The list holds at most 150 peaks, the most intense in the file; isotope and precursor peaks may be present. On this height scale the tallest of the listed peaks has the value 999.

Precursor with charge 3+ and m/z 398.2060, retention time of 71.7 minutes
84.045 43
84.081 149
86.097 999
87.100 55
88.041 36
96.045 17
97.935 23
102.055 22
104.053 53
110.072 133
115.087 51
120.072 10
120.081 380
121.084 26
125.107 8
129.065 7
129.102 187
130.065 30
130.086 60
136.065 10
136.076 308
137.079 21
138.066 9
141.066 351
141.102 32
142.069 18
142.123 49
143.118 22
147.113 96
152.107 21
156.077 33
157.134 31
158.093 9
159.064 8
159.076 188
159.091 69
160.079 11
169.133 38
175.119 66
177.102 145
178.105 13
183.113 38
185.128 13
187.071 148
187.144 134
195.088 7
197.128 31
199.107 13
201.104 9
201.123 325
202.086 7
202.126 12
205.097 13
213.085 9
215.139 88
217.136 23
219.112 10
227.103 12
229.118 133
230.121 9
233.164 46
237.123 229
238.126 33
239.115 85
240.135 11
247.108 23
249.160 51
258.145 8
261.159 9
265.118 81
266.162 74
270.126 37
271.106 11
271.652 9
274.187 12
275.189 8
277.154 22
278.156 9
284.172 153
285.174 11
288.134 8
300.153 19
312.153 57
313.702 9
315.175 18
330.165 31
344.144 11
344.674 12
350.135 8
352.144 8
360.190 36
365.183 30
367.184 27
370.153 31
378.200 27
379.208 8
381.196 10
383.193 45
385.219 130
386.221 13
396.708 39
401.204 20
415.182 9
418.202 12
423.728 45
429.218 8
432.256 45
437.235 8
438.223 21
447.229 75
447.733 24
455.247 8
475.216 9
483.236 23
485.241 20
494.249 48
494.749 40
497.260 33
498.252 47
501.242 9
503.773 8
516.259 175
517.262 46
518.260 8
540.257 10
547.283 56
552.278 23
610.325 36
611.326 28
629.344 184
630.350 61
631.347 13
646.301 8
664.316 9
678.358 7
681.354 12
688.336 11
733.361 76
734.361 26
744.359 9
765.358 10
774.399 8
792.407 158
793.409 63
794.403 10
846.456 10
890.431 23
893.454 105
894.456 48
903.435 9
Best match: ADLTYLMTHK
Assignment confidence: 0.99
PTMs: none | Chemical formula: C53H85N13O16S | Calculated mass: 1191.5958 Da | Share of listed intensity explained: 67% | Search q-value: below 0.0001
Matched peaks:
86.097,Imm-L/I
201.123,internal-DL-28
136.076,Imm-Y
237.123,internal-TY-28
159.076,a_2
129.102,y_1-18
629.344,y_5
516.259,y_4
792.407,y_6
284.172,y_2
84.081,Imm-K-17
187.071,b_2
187.144,internal-LT-28
110.072,Imm-H
229.118,internal-DL
385.219,y_3
893.454,y_7
147.113,y_1
215.139,internal-LT
239.115,internal-TH
265.118,internal-TY
447.229,y_7^2
266.162,y_2-18
793.409,y_6 isotope
630.350,y_5 isotope
130.086,y_1-17
312.153,internal-DLT-18
87.100,Imm-L/I isotope
104.053,Imm-M
249.160,internal-YL-28
894.456,y_7 isotope
498.252,y_4-18
517.262,y_4 isotope
383.193,b_4-18
88.041,Imm-D
360.190,internal-LTY-18
238.126,internal-TY-28 isotope
197.128,internal-LT-18
330.165,internal-DLT
370.153,internal-MTH
378.200,internal-LTY
447.733,y_7^2 isotope
483.236,internal-LMTH
247.108,internal-TY-18
552.278,y_9-18^2
277.154,internal-YL
137.079,Imm-Y isotope
438.223,y_7-18^2
401.204,b_4
300.153,b_3
315.175,y_5^2
386.221,y_3 isotope
202.126,internal-DL-28 isotope
285.174,y_2 isotope
160.079,a_2 isotope
278.156,internal-YL isotope
230.121,internal-DL isotope
503.773,y_8^2
352.144,internal-MTH-18
774.399,y_6-18

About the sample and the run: Sample species: Nematostella vectensis. The peptides come from proteins digested with trypsin. Instrument = Q Exactive; fragmentation = HCD.